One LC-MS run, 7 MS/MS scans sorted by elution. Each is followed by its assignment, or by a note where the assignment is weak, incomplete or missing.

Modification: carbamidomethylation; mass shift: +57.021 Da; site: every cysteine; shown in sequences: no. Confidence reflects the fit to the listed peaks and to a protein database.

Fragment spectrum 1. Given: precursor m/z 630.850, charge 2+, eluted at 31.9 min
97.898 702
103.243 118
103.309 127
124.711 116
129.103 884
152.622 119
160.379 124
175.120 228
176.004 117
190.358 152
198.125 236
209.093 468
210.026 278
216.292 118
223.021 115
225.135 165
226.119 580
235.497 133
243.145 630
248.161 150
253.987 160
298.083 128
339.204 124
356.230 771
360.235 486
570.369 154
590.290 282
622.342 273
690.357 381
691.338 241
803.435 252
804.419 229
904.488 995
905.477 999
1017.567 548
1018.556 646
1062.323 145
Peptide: NKITITN[Deamidated]DKGR (strong)
Matched peaks:
97.898 702 ?
103.243 118 ?
103.309 127 ?
124.711 116 ?
129.103 884 ?
152.622 119 ?
160.379 124 ?
175.120 228 y(1)
176.004 117 ?
190.358 152 ?
198.125 236 ?
209.093 468 ?
210.026 278 ?
216.292 118 ?
223.021 115 ?
225.135 165 b(2)-18
226.119 580 b(2)-17
235.497 133 ?
243.145 630 b(2)
248.161 150 ?
253.987 160 ?
298.083 128 ?
339.204 124 b(3)-17
356.230 771 b(3)
360.235 486 y(3)
570.369 154 b(5)
590.290 282 y(5)
622.342 273 p-17^2
690.357 381 ?
691.338 241 y(6)
803.435 252 ?
804.419 229 y(7)
904.488 995 ?
905.477 999 y(8)
1017.567 548 ?
1018.556 646 y(9)
1062.323 145 ?

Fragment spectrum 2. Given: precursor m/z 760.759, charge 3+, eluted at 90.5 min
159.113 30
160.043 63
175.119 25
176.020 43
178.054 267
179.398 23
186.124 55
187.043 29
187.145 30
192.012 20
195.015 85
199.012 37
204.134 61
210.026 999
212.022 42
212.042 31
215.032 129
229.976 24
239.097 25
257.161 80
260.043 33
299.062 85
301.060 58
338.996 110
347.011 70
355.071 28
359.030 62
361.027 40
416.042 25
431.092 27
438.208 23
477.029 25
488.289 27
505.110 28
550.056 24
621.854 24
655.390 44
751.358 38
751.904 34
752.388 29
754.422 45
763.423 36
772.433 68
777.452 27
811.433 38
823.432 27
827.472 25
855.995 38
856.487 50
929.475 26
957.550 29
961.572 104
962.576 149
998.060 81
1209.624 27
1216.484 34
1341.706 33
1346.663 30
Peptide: GGGIGGGIGKGGGIGGGIGKGGGIGGGIGK at M+1 (strong)
Matched peaks:
159.113 30 y(3)^2
160.043 63 ?
175.119 25 ?
176.020 43 ?
178.054 267 ?
179.398 23 ?
186.124 55 y(2)-18
187.043 29 ?
187.145 30 ?
192.012 20 ?
195.015 85 ?
199.012 37 ?
204.134 61 y(2)
210.026 999 ?
212.022 42 ?
212.042 31 ?
215.032 129 ?
229.976 24 ?
239.097 25 ?
257.161 80 ?
260.043 33 ?
299.062 85 ?
301.060 58 ?
338.996 110 ?
347.011 70 ?
355.071 28 ?
359.030 62 ?
361.027 40 ?
416.042 25 ?
431.092 27 ?
438.208 23 b(7)-18
477.029 25 ?
488.289 27 y(6)
505.110 28 ?
550.056 24 ?
621.854 24 ?
655.390 44 ?
751.358 38 ?
751.904 34 ?
752.388 29 ?
754.422 45 b(10)
763.423 36 y(20)^2
772.433 68 y(10)
777.452 27 ?
811.433 38 b(11)
823.432 27 ?
827.472 25 y(21)^2
855.995 38 y(22)^2
856.487 50 ?
929.475 26 ?
957.550 29 y(12)
961.572 104 ?
962.576 149 ?
998.060 81 y(26)^2
1209.624 27 b(17)
1216.484 34 ?
1341.706 33 ?
1346.663 30 ?

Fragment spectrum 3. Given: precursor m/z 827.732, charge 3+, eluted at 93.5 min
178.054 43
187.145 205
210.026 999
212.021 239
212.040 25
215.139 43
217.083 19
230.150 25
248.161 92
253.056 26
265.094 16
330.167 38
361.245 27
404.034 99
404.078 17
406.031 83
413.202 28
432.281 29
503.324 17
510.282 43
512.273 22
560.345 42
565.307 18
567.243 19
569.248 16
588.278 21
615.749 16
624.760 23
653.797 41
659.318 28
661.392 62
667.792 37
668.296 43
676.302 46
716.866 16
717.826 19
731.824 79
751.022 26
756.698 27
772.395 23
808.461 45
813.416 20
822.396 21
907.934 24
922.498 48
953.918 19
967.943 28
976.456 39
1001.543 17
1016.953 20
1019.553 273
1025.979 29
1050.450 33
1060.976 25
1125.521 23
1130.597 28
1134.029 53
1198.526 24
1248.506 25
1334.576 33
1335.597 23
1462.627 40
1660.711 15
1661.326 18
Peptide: TLDTVHH[Oxidation]DDFHQPNFTGAAITK (weak) or TLDTVH[Oxidation]HDDFHQPNFTGAAITK (very weak)
Matched peaks (first sequence):
178.054 43 ?
187.145 205 a(2)
210.026 999 ?
212.021 239 ?
212.040 25 ?
215.139 43 b(2)
217.083 19 internal DT
230.150 25 y(2)-18
248.161 92 y(2)
253.056 26 ?
265.094 16 ?
330.167 38 b(3)
361.245 27 y(3)
404.034 99 ?
404.078 17 ?
406.031 83 ?
413.202 28 b(4)-18
432.281 29 y(4)
503.324 17 y(5)
510.282 43 y(10)^2
512.273 22 b(5)-18
560.345 42 y(6)
565.307 18 y(11)-18^2
567.243 19 ?
569.248 16 ?
588.278 21 internal PNFTGA
615.749 16 ?
624.760 23 ?
653.797 41 ?
659.318 28 ?
661.392 62 y(7)
667.792 37 b(11)^2
668.296 43 b(11)^2 iso1
676.302 46 ?
716.866 16 ?
717.826 19 ?
731.824 79 b(12)^2
751.022 26 ?
756.698 27 ?
772.395 23 ?
808.461 45 y(8)
813.416 20 ?
822.396 21 y(15)-18^2
907.934 24 y(16)^2
922.498 48 y(9)
953.918 19 ?
967.943 28 y(17)-17^2
976.456 39 y(17)^2
1001.543 17 y(10)-18
1016.953 20 b(18)-17^2
1019.553 273 y(10)
1025.979 29 y(18)^2
1050.450 33 b(9)
1060.976 25 b(19)^2
1125.521 23 y(20)-17^2
1130.597 28 y(11)-17
1134.029 53 y(20)^2
1198.526 24 ?
1248.506 25 ?
1334.576 33 b(11)
1335.597 23 ?
1462.627 40 b(12)
1660.711 15 ?
1661.326 18 ?

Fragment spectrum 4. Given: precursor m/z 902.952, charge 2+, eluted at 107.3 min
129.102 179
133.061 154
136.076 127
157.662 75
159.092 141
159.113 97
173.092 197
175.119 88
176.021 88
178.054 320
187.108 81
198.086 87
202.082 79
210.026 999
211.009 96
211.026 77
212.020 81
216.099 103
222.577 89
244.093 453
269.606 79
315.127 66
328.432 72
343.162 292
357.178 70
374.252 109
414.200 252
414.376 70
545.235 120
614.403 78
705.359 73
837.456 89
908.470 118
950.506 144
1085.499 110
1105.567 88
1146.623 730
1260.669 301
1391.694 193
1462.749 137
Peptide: N[Deamidated]QVAMNPVNTVFDAKR (moderate) or NQ[Deamidated]VAMNPVNTVFDAKR (very weak)
Matched peaks (first sequence):
129.102 179 ?
133.061 154 ?
136.076 127 ?
157.662 75 ?
159.092 141 ?
159.113 97 ?
173.092 197 ?
175.119 88 y(1)
176.021 88 ?
178.054 320 ?
187.108 81 ?
198.086 87 ?
202.082 79 ?
210.026 999 ?
211.009 96 ?
211.026 77 ?
212.020 81 ?
216.099 103 a(2)
222.577 89 ?
244.093 453 b(2)
269.606 79 ?
315.127 66 ?
328.432 72 ?
343.162 292 b(3)
357.178 70 ?
374.252 109 y(3)
414.200 252 b(4)
414.376 70 ?
545.235 120 b(5)
614.403 78 ?
705.359 73 ?
837.456 89 ?
908.470 118 ?
950.506 144 y(8)
1085.499 110 ?
1105.567 88 ?
1146.623 730 y(10)
1260.669 301 y(11)
1391.694 193 ?
1462.749 137 y(13)

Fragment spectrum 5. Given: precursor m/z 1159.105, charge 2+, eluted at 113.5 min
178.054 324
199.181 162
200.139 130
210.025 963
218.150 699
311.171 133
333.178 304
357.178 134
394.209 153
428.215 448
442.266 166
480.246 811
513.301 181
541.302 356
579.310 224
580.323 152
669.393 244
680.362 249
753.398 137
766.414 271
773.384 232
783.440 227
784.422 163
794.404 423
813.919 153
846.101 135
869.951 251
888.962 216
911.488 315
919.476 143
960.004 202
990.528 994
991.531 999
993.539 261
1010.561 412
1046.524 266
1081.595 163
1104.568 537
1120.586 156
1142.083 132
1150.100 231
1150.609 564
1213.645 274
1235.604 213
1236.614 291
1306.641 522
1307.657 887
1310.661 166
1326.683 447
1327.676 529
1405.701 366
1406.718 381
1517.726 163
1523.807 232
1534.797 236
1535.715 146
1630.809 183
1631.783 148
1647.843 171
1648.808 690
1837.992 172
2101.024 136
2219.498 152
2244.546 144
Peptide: LIGDAAKNQVAMNPVNTVFDAK at M+1 (very strong)
Matched peaks:
178.054 324 ?
199.181 162 a(2)
200.139 130 y(2)-18
210.025 963 ?
218.150 699 y(2)
311.171 133 internal NPV
333.178 304 y(3)
357.178 134 internal IGDA
394.209 153 ?
428.215 448 ?
442.266 166 ?
480.246 811 y(4)
513.301 181 a(6)
541.302 356 b(6)
579.310 224 y(5)
580.323 152 ?
669.393 244 b(7)
680.362 249 y(6)
753.398 137 b(15)-17^2
766.414 271 b(8)-17
773.384 232 ?
783.440 227 b(8)
784.422 163 ?
794.404 423 y(7)
813.919 153 ?
846.101 135 ?
869.951 251 ?
888.962 216 ?
911.488 315 b(9)
919.476 143 ?
960.004 202 ?
990.528 994 y(9)
991.531 999 y(9) iso1
993.539 261 b(10)-17
1010.561 412 b(10)
1046.524 266 ?
1081.595 163 b(11)
1104.568 537 y(10)
1120.586 156 ?
1142.083 132 ?
1150.100 231 p-17^2
1150.609 564 p-17^2 iso1
1213.645 274 ?
1235.604 213 y(11)
1236.614 291 y(11) iso1
1306.641 522 y(12)
1307.657 887 ?
1310.661 166 ?
1326.683 447 b(13)
1327.676 529 b(13) iso1
1405.701 366 y(13)
1406.718 381 b(14)-17
1517.726 163 ?
1523.807 232 ?
1534.797 236 ?
1535.715 146 ?
1630.809 183 y(15)-17
1631.783 148 ?
1647.843 171 y(15)
1648.808 690 ?
1837.992 172 ?
2101.024 136 ?
2219.498 152 ?
2244.546 144 ?

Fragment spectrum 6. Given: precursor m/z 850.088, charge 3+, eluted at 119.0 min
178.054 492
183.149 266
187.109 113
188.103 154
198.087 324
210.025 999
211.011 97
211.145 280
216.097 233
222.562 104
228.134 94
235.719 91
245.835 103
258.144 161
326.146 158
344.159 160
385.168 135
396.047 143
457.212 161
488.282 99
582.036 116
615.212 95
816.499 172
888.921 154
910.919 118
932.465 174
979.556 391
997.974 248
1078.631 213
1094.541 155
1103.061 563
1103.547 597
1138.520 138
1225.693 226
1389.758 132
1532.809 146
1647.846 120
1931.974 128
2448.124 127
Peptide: NTQPIMNTN[Deamidated]GSYFVYSKLNVQK at M+1 (moderate) or NTQPIMN[Deamidated]TNGSYFVYSKLNVQK at M+1 (very weak)
Matched peaks (first sequence):
178.054 492 ?
183.149 266 ?
187.109 113 ?
188.103 154 a(2)
198.087 324 b(2)-18
210.025 999 ?
211.011 97 ?
211.145 280 ?
216.097 233 b(2)
222.562 104 ?
228.134 94 ?
235.719 91 ?
245.835 103 ?
258.144 161 y(2)-17
326.146 158 b(3)-18
344.159 160 b(3)
385.168 135 ?
396.047 143 ?
457.212 161 ?
488.282 99 y(4)
582.036 116 ?
615.212 95 ?
816.499 172 y(7)
888.921 154 ?
910.919 118 ?
932.465 174 ?
979.556 391 y(8)
997.974 248 ?
1078.631 213 y(9)
1094.541 155 ?
1103.061 563 ?
1103.547 597 ?
1138.520 138 ?
1225.693 226 y(10)
1389.758 132 ?
1532.809 146 y(13)
1647.846 120 y(14)
1931.974 128 ?
2448.124 127 ?

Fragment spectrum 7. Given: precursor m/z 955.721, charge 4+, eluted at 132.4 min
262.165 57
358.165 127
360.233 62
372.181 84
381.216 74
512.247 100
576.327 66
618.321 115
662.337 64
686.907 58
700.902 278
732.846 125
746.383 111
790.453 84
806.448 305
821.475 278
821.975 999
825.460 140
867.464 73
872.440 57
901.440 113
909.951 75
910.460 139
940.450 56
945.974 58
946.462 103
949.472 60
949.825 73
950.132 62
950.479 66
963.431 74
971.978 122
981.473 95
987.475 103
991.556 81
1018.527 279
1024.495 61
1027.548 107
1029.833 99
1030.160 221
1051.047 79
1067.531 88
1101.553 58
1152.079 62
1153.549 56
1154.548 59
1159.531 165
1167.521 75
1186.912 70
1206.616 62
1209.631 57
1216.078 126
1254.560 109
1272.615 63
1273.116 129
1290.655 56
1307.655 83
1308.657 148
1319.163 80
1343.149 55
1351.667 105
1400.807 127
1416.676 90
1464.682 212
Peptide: IFVEELGAQESALLNCTPKEDFGGGHPDPNLTYAK at M+2 (strong)
Matched peaks:
262.165 57 ?
358.165 127 internal VEE
360.233 62 b(3)
372.181 84 internal EEL
381.216 74 y(3)
512.247 100 ?
576.327 66 ?
618.321 115 b(5)
662.337 64 ?
686.907 58 ?
700.902 278 ?
732.846 125 ?
746.383 111 ?
790.453 84 ?
806.448 305 y(7)
821.475 278 ?
821.975 999 ?
825.460 140 ?
867.464 73 ?
872.440 57 y(24)^3
901.440 113 y(25)^3
909.951 75 ?
910.460 139 ?
940.450 56 ?
945.974 58 ?
946.462 103 ?
949.472 60 ?
949.825 73 ?
950.132 62 ?
950.479 66 ?
963.431 74 ?
971.978 122 y(18)^2
981.473 95 ?
987.475 103 ?
991.556 81 ?
1018.527 279 y(9)
1024.495 61 ?
1027.548 107 ?
1029.833 99 y(29)^3
1030.160 221 y(29)^3 iso1
1051.047 79 b(19)^2
1067.531 88 y(30)^3
1101.553 58 ?
1152.079 62 ?
1153.549 56 y(32)^3
1154.548 59 ?
1159.531 165 y(21)^2
1167.521 75 ?
1186.912 70 ?
1206.616 62 ?
1209.631 57 ?
1216.078 126 y(22)^2
1254.560 109 ?
1272.615 63 y(23)^2
1273.116 129 y(23)^2 iso1
1290.655 56 ?
1307.655 83 ?
1308.657 148 y(13)-18
1319.163 80 ?
1343.149 55 y(25)-17^2
1351.667 105 y(25)^2
1400.807 127 ?
1416.676 90 ?
1464.682 212 ?

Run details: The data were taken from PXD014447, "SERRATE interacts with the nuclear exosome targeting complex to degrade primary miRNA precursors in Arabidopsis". Organism(s): Arabidopsis thaliana. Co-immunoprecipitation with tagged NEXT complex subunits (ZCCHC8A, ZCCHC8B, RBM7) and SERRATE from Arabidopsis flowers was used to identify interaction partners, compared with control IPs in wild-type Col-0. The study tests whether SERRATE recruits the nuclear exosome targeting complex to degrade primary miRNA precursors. Digestion protease: trypsin. Acquisition instrument: Q Exactive.